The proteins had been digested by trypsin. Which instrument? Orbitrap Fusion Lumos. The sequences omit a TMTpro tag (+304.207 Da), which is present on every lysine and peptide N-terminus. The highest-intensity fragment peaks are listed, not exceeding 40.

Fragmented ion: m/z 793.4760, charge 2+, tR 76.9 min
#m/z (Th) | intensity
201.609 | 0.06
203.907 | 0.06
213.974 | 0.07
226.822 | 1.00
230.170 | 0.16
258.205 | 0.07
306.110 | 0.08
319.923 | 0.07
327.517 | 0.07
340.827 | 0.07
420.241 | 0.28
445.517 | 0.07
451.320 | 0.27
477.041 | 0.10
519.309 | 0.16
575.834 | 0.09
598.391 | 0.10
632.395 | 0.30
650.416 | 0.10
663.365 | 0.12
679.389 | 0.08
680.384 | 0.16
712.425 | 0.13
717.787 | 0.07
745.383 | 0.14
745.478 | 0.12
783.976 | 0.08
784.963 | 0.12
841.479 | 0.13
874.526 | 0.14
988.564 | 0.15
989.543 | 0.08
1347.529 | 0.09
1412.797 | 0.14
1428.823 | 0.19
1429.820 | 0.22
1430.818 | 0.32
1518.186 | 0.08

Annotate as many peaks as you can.
451.320 y1 +K, 598.391 y2 +F, 712.425 y3 +N, 841.479 y4 +E, 420.241 b1 +D, 519.309 b2 +V, 632.395 b3 +L, 745.478 b4 +I, 874.526 b5 +E, 988.564 b6 +N, 784.963 prec-NH3++

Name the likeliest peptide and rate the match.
{"DVLIENFK": "99%"}